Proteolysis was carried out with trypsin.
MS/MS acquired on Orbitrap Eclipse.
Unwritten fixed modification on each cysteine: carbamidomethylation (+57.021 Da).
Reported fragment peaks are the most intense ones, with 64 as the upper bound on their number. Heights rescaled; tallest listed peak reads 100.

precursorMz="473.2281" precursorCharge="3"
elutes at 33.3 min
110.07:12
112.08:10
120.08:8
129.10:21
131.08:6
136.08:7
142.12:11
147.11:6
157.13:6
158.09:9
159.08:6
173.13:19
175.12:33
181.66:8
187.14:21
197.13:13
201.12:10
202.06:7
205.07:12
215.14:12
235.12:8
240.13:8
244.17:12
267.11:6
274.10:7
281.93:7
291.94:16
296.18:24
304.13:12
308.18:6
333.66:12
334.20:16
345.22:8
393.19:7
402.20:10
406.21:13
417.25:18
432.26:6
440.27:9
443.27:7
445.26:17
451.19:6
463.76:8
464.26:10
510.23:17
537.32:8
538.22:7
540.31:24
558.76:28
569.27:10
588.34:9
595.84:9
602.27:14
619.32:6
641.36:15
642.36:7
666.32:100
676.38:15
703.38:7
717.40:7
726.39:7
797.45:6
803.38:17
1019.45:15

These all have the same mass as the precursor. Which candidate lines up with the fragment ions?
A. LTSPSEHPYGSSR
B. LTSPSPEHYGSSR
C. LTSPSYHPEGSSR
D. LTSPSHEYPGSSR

LTSPSEHPYGSSR (A). The number of matched b and y ions is 12 for A, 8 for B, 7 for C and 9 for D.

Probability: 99%
Explained peaks:
110.07 → imm H
136.08 → imm Y
158.09 → y1-NH3
175.12 → y1
187.14 → a2
197.13 → b2-H2O
215.14 → b2
235.12 → int. HP
267.11 → int. EH
333.66 → y6²⁺
393.19 → y7-H2O²⁺
402.20 → y7²⁺
406.21 → y4
451.19 → int. PSEH
510.23 → y9²⁺
558.76 → y10²⁺
569.27 → y5
602.27 → y11²⁺
666.32 → y6
803.38 → y7
1019.45 → y9